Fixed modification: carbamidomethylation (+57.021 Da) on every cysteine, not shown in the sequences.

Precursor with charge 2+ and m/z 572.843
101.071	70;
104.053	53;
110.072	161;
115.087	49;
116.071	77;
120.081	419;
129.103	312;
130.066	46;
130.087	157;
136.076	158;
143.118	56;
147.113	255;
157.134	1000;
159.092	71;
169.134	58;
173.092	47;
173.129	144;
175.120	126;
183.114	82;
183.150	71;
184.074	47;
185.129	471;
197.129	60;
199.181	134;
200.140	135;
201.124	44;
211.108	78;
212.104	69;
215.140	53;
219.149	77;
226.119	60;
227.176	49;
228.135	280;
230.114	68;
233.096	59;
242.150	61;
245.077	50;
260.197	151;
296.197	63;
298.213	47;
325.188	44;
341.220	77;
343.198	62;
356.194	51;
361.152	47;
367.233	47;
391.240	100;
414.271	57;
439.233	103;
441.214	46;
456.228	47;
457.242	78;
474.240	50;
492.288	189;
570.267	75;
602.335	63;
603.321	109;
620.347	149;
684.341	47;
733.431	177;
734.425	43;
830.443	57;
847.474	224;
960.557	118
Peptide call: ALLNIQTMIK
Confidence: very high
Lower-ranked matches: n/a
PTMs: none | Chemical formula: C51H93N13O14S | Calculated mass: 1143.6686 Da | Explained intensity: 65% | Cleavages seen: 8 of 9 | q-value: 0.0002 | Protein: E3 ubiquitin-protein ligase TOM1-like (B11B22.010, Q9P4Z1) | Location: 1108-1117 | Organism: Neurospora crassa | Neutral mass: 1143.671 Da | Order not shown by the fragments: A1-L2
Annotated peaks: 101.071 (imm. Q), 104.053 (imm. M), 129.103 (y1-H2O), 130.087 (y1-NH3), 147.113 (y1), 157.134 (a2), 185.129 (b2), 199.181 (internal LL-CO), 200.140 (internal LN-CO), 212.104 (internal QT-H2O), 227.176 (internal LL), 228.135 (internal LN), 230.114 (internal QT), 233.096 (internal TM), 242.150 (internal IQ), 260.197 (y2), 298.213 (b3), 325.188 (internal IQT-H2O), 341.220 (internal LLN), 343.198 (internal IQT), 356.194 (internal NIQ), 391.240 (y3), 457.242 (internal NIQT), 474.240 (internal IQTM), 492.288 (y4), 602.335 (y5-H2O), 603.321 (y5-NH3), 620.347 (y5), 733.431 (y6), 830.443 (y7-NH3), 847.474 (y7), 960.557 (y8)

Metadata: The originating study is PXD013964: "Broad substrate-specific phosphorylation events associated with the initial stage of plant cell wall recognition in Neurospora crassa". The sample material stems from Neurospora crassa. Sample details: strain: FGSC 2489; genotype: wild type; medium: Vogel's salts, pre-grown on 2% sucrose; treatment: cellobiose; dose: 0.5%; time: 2 minute. Enzyme: trypsin. Mass spectrometer: Q Exactive.